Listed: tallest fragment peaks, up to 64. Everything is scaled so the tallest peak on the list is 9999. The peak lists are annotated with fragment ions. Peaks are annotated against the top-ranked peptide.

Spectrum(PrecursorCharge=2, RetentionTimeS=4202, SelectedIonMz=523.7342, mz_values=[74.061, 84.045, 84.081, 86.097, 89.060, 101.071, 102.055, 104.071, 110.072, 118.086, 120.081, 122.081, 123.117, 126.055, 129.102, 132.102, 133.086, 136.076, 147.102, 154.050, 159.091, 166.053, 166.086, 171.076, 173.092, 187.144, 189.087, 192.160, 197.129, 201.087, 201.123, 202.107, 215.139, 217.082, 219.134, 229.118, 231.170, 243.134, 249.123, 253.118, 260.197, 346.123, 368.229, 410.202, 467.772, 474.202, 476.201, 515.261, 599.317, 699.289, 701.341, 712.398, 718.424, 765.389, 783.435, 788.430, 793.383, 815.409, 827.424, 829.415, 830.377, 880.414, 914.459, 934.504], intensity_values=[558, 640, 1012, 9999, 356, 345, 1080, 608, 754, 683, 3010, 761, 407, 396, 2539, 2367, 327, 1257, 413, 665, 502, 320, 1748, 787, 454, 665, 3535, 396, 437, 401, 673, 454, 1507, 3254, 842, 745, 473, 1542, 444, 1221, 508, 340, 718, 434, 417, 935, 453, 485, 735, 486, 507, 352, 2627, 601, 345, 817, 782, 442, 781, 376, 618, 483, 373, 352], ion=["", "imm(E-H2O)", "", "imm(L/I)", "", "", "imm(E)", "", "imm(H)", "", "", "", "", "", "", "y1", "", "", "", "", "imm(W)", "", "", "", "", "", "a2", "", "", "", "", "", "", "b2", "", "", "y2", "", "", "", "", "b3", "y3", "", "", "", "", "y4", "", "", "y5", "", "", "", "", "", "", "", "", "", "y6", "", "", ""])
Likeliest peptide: SEEWM(+15.99)HVL [0.99]
Mods: oxidation on M5 | Molecular formula: C46H67N11O15S | Theoretical neutral mass: 1045.4539 Da | Mass error: -0.0 ppm | Source protein: COMM domain-containing protein 8 (COMMD8, Q9NX08) | Taxon: Homo sapiens | Observed mass: 1045.454 Da

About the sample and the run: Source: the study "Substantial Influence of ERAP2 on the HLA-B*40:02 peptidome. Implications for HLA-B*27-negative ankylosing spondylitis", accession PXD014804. organism=Homo sapiens. Recorded for this sample: strain: HMy2.C1R transfected with HLA-B*40:02; material: B lymphoblastoid cells; extract: HLA class I-bound peptides (W6/32 immunoaffinity, acid elution). Protease: none. Peptides were fragmented with HCD and the spectra were recorded on Q Exactive.